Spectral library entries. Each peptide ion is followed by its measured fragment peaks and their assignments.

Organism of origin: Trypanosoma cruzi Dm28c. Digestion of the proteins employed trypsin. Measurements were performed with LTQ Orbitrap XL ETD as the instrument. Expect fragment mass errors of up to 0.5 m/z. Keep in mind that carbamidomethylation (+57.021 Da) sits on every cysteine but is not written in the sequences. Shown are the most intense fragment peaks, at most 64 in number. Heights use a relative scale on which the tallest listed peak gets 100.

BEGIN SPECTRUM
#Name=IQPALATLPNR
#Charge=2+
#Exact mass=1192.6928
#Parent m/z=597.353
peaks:
1. 242.1 <23> b2
2. 293.1 <6>
3. 339.3 <6> b3
4. 374.2 <9>
5. 386.2 <14> y3
6. 399.3 <8>
7. 404.2 <9>
8. 409.2 <8>
9. 415.2 <7>
10. 432.3 <15>
11. 433.2 <7>
12. 441.2 <7>
13. 443.1 <42>
14. 444.1 <11>
15. 446.2 <8>
16. 458.4 <7>
17. 460.2 <7>
18. 461.2 <12>
19. 462.3 <9>
20. 464.2 <7>
21. 468.0 <7>
22. 476.9 <100> y9(2+)
23. 478.1 <16>
24. 494.9 <7>
25. 496.1 <8>
26. 497.5 <7>
27. 499.3 <13> y4
28. 506.4 <9> b5-17
29. 510.4 <11>
30. 511.2 <15>
31. 515.2 <6>
32. 518.3 <8>
33. 519.4 <9>
34. 520.4 <19>
35. 521.3 <9>
36. 522.2 <12>
37. 531.4 <8>
38. 533.4 <8>
39. 534.4 <8>
40. 535.3 <7>
41. 536.5 <7>
42. 537.4 <6>
43. 538.3 <10>
44. 545.3 <7>
45. 551.2 <15>
46. 552.2 <15>
47. 553.1 <14>
48. 554.1 <7>
49. 556.3 <8>
50. 561.0 <11>
51. 562.0 <10>
52. 563.3 <8>
53. 565.6 <8>
54. 568.3 <7>
55. 569.2 <14>
56. 570.1 <11>
57. 659.5 <15>
58. 671.5 <8> y6
59. 770.4 <9>
60. 772.5 <8>
61. 808.5 <10> b8
62. 901.5 <8>
63. 952.6 <89> y9
64. 953.6 <35> y9 13C
END SPECTRUM
Reliability: almost certain